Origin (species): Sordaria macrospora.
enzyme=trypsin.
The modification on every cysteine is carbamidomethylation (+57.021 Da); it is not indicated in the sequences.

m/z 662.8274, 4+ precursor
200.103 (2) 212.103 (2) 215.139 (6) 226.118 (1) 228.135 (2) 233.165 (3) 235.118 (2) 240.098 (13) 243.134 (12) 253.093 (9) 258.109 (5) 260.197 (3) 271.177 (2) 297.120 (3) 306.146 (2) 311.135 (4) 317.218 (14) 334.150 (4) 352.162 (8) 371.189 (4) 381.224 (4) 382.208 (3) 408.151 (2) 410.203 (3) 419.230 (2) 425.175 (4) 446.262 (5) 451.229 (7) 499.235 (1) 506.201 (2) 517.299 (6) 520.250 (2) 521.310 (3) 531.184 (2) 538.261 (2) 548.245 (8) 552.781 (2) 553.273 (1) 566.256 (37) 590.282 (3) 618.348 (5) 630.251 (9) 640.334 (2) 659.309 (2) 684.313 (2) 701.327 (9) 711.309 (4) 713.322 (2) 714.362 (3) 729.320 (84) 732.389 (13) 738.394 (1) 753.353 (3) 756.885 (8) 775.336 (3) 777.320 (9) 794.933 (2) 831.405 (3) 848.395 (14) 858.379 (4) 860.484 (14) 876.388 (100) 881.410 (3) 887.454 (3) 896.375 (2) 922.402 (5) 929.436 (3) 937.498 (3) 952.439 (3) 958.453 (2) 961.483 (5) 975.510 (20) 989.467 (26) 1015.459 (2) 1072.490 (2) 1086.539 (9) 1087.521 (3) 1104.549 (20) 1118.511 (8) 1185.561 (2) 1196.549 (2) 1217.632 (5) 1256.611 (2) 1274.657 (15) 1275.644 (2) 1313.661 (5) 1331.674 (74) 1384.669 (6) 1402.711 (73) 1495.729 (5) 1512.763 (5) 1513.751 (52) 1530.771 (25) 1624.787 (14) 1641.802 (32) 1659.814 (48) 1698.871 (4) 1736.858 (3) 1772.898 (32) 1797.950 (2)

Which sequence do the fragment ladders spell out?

The precursor has m/z 662.8274 and charge 4+, which gives a neutral mass of 2647.280 Da.

y ions in order from the C-terminus, measured from water plus a proton (19.018):
y2 260.197: +241.179 = possibly K + L/I
y3 317.218: +57.021 = G
y4 446.262: +129.044 = E
y5 517.299: +71.037 = A
y6 618.348: +101.049 = T
y7 732.389: +114.041 = N
y8 860.484: +128.095 = K
y9 975.510: +115.026 = D
y10 1104.549: +129.039 = E
y11 1217.632: +113.083 = L/I
y12 1274.657: +57.025 = G
y13 1331.674: +57.017 = G
y14 1402.711: +71.037 = A
y15 1530.771: +128.060 = Q
y16 1659.814: +129.043 = E
y17 1772.898: +113.084 = L/I
From the end of the y ladder to the whole peptide (MH+): 875.39 = an unread stretch

b ions in order from the N-terminus, measured from a proton (1.007):
b2 253.093: +252.086 = possibly D + H
b3 352.162: +99.069 = V
b4 451.229: +99.067 = V
b5 566.256: +115.027 = D
b6 729.320: +163.064 = Y
b7 876.388: +147.068 = F
b8 989.467: +113.079 = L/I
b9 1118.511: +129.044 = E

Reading, N- to C-terminus: (252.086 Da)VVDYFLEQAGGLEDKNTAEG(241.179 Da) (unresolved stretches are given as masses). L is written for L/I.

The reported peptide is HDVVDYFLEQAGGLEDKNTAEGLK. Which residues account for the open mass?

HD accounts for the 252.086 gap (calc. 252.086).
LK accounts for the 241.179 gap (calc. 241.179).
Its calculated mass is 2647.277 Da, and the precursor gives 2647.280.

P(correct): 99%
Fragment matches: 200.103 (internal QA); 215.139 (internal LE-CO); 226.118 (b4^2); 228.135 (internal GGL); 240.098 (internal EQ-H2O); 243.134 (internal LE); 253.093 (b2); 258.109 (internal EQ); 260.197 (y2); 317.218 (y3); 334.150 (b3-H2O); 352.162 (b3); 446.262 (y4); 451.229 (b4); 517.299 (y5); 538.261 (a5); 548.245 (b5-H2O); 552.781 (y10^2); 566.256 (b5); 618.348 (y6); 659.309 (b11^2); 701.327 (a6); 711.309 (b6-H2O); 729.320 (b6); 732.389 (y7); 756.885 (y15-H2O^2); 848.395 (a7); 858.379 (b7-H2O); 860.484 (y8); 876.388 (b7); 961.483 (a8); 975.510 (y9); 989.467 (b8); 1086.539 (y10-H2O); 1087.521 (y10-NH3); 1104.549 (y10); 1118.511 (b9); 1217.632 (y11); 1274.657 (y12); 1313.661 (y13-H2O); 1331.674 (y13); 1402.711 (y14); 1512.763 (y15-H2O); 1513.751 (y15-NH3); 1530.771 (y15); 1641.802 (y16-H2O); 1659.814 (y16); 1772.898 (y17)